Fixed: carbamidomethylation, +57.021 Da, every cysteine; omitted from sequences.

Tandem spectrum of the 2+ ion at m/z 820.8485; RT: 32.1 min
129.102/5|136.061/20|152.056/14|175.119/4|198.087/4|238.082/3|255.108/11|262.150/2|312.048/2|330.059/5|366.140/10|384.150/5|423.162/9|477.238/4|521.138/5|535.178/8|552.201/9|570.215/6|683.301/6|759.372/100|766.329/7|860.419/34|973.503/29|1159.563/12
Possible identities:
1. EGS[+79.9663]QGELTPANSQSR (0.99)
Mods: phosphorylation on S3
Chemical formula: C61H102N21O30P
Calculated mass: 1639.6839 Da
Mass error: -0.9 ppm
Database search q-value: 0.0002
From protein: COP9 signalosome complex subunit 1 (GPS1, Q13098)
Protein positions: 472-486
Annotation:
759.372	y7
860.419	y8
973.503	y9
1159.563	y11
570.215	b6-H3PO4
683.301	b7-H3PO4
521.138	b5-H2O
384.150	b4-H3PO4
175.119	y1
477.238	y4
262.150	y2

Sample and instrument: The sample is from Homo sapiens. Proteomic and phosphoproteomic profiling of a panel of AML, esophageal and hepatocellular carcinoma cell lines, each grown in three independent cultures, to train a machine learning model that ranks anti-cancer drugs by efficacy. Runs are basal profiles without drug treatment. Conditions of this sample: material: cancer cell line. The digesting enzyme was trypsin. Data were collected on Q Exactive Plus.